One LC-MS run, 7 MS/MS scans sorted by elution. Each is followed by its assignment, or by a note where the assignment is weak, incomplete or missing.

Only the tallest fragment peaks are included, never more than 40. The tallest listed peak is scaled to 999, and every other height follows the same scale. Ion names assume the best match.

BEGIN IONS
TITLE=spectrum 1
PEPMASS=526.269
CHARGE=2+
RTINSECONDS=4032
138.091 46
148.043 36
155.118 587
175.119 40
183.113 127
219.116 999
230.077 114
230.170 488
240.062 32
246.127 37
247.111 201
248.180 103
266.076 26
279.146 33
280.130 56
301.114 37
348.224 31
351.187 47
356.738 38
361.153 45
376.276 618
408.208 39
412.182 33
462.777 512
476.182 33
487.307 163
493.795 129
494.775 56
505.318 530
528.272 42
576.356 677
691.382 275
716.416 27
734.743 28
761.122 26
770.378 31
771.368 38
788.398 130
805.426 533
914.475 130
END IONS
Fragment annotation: 219.116 (a2) | 576.356 (y3) | 376.276 (y1) | 805.426 (y5) | 505.318 (y2) | 230.170 (cleaved tag) | 691.382 (y4) | 247.111 (b2) | 487.307 (y2-H2O) | 788.398 (y5-NH3) | 183.113 (b2-CH4SO) | 230.077 (internal-ND) | 361.153 (b3) | 301.114 (internal-NDA) | 476.182 (b4) | 412.182 (b4-CH4SO)
Peptide call: M(+15.99)VNDAEK(+229.16)
Est. probability: 0.99
Formula: C40[13C]4H75N10[15N]O16S
Source protein: Endoplasmic reticulum chaperone BiP (HSPA5, P11021)
Taxon: Homo sapiens

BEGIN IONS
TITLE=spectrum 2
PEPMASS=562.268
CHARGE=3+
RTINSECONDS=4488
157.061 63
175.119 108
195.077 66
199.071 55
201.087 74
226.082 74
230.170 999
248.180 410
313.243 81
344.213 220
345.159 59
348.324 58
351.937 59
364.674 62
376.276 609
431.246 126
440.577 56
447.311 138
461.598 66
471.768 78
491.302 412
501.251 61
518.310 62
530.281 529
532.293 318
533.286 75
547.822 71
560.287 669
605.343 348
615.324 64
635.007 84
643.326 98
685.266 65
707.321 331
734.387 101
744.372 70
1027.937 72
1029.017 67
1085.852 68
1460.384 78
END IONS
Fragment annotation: 230.170 (cleaved tag) | 560.287 (b3) | 376.276 (y1) | 491.302 (y2) | 605.343 (y3) | 707.321 (b4) | 532.293 (a3) | 344.213 (b1) | 431.246 (b2) | 734.387 (y4) | 643.326 (b4-CH4SO)
Peptide call: (+229.16)-NSEM(+15.99)ENENDK(+229.16) selected as M+1
Est. probability: 0.98
Formula: C61[13C]8H112N16[15N]2O28S
Source protein: DCC-interacting protein 13-beta (APPL2, Q8NEU8)
Taxon: Homo sapiens

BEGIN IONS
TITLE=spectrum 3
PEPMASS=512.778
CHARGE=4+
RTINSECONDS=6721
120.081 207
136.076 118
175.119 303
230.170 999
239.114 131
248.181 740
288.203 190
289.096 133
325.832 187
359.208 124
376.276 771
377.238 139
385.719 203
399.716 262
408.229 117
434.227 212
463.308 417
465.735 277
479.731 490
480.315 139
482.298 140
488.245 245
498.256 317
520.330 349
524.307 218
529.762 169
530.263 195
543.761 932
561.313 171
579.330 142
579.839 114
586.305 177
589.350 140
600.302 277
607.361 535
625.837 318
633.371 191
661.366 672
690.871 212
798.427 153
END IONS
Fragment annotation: 230.170 (cleaved tag) | 543.761 (b6(2+)) | 376.276 (y1) | 661.366 (b3) | 607.361 (y4) | 479.731 (b5(2+)) | 463.308 (y2) | 520.330 (y3) | 600.302 (b7(2+)) | 399.716 (b4(2+)) | 524.307 (b2) | 120.081 (imm F) | 633.371 (a3) | 798.427 (b4) | 589.350 (y4-H2O) | 377.238 (b1) | 289.096 (internal-C(+57.02)Q) | 359.208 (y5-H2O(2+))
Peptide call: (+229.16)-FFHHC(+57.02)QLIQSGSK(+229.16) selected as M+1
Est. probability: 0.95
Formula: C87[13C]8H145N23[15N]2O23S
Source protein: Dedicator of cytokinesis protein 11 (DOCK11, Q5JSL3)
Taxon: Homo sapiens

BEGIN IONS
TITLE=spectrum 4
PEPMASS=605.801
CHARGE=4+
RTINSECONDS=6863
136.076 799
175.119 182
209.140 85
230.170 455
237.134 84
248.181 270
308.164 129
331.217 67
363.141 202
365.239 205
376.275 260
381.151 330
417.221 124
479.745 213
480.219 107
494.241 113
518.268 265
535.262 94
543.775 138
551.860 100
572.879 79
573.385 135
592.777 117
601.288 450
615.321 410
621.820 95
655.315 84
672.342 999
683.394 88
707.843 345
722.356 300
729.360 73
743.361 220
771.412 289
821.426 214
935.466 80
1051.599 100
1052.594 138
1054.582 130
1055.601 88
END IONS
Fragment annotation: 672.342 (y6) | 136.076 (imm Y) | 230.170 (cleaved tag) | 601.288 (b8(2+)) | 615.321 (y5) | 707.843 (b11(2+)) | 771.412 (y7) | 518.268 (y4) | 743.361 (b12(2+)) | 175.119 (y1) | 543.775 (b7(2+)) | 308.164 (y5(2+)) | 417.221 (y3) | 592.777 (b8-NH3(2+)) | 494.241 (b6(2+)) | 535.262 (b7-NH3(2+)) | 209.140 (internal-HV-CO) | 237.134 (internal-HV) | 655.315 (y6-NH3)
Peptide call: (+229.16)-NEHVDYVDVGGAYVGPTQNR selected as M+1
Est. probability: 0.99
Formula: C102[13C]4H160N29[15N]O35
Source protein: Amine oxidase [flavin-containing] A (MAOA, P21397)
Taxon: Homo sapiens

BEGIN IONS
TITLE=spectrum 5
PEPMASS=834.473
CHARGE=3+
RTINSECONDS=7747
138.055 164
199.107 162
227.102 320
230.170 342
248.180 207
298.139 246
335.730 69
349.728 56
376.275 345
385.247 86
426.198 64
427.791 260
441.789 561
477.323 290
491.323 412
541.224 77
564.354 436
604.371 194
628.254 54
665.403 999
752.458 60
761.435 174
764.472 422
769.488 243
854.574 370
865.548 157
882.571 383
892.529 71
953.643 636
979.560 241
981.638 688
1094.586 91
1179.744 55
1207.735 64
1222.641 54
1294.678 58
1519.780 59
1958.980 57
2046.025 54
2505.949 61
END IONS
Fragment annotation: 665.403 (y4) | 981.638 (b8) | 953.643 (a8) | 441.789 (b7(2+)) | 564.354 (y3) | 764.472 (y5) | 491.323 (b8(2+)) | 882.571 (b7) | 854.574 (a7) | 376.275 (y1) | 230.170 (cleaved tag) | 227.102 (internal-PE) | 477.323 (y2) | 298.139 (internal-PEA) | 769.488 (b6) | 979.560 (y7) | 604.371 (b10(2+)) | 761.435 (b13(2+)) | 199.107 (internal-PE-CO) | 865.548 (b7-NH3) | 1094.586 (y8) | 385.247 (b6(2+)) | 541.224 (internal-PEAQD) | 892.529 (y6) | 1207.735 (b10) | 426.198 (internal-PEAQ) | 752.458 (b6-NH3) | 1519.780 (y12) | 349.728 (b5(2+)) | 1179.744 (a10) | 628.254 (internal-PEAQDS) | 1222.641 (y9)
Peptide call: (+229.16)-RLGAAALVPEAQDSQVTSTK(+229.16) selected as M+1
Est. probability: 0.99
Formula: C102[13C]8H188N28[15N]2O35
Source protein: Uncharacterized protein C19orf47 (C19orf47, Q8N9M1)
Taxon: Homo sapiens

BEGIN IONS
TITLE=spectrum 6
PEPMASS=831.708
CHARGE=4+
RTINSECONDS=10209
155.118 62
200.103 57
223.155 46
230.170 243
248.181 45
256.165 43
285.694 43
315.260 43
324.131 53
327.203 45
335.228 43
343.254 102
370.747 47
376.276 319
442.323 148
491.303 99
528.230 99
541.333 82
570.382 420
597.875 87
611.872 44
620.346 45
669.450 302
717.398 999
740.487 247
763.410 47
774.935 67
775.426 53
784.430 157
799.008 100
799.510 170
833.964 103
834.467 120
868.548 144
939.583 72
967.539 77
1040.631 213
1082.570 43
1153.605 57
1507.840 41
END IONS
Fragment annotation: 717.398 (y4) | 570.382 (b3) | 376.276 (y1) | 669.450 (b4) | 740.487 (b5) | 230.170 (cleaved tag) | 442.323 (b2) | 868.548 (b6) | 343.254 (b1) | 491.303 (y2) | 967.539 (y6) | 939.583 (b7) | 1153.605 (y8) | 200.103 (internal-AQ) | 324.131 (internal-ADH) | 620.346 (y3) | 327.203 (internal-VQV) | 315.260 (a1) | 1082.570 (y7) | 256.165 (internal-LAA)
Peptide call: (+229.16)-IVQVAQAM(+15.99)SLTEDVLAAALADHLPEDK(+229.16) selected as M+1
Est. probability: 0.99
Formula: C140[13C]8H246N34[15N]2O47S
Source protein: GPI-anchor transamidase component PIGS (PIGS, Q96S52)
Taxon: Homo sapiens

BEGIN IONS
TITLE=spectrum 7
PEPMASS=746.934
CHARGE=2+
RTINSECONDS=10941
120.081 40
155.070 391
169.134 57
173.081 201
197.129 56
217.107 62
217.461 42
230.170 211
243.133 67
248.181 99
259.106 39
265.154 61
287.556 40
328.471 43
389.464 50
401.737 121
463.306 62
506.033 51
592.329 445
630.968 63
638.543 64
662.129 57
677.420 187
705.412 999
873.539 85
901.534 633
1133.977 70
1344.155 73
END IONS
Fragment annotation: nothing assigned
Peptide call: not identified

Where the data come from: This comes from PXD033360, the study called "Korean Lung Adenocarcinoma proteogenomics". The sample comes from Homo sapiens. Conditions of this sample: material: lung tissue; clinical group: never-smoker lung adenocarcinoma without EGFR or ALK alteration; extract: tryptic peptides, high-pH reversed-phase fraction, global proteome; fraction: 24. The proteins underwent trypsin digestion. Fragmentation by HCD; spectra measured on Q Exactive.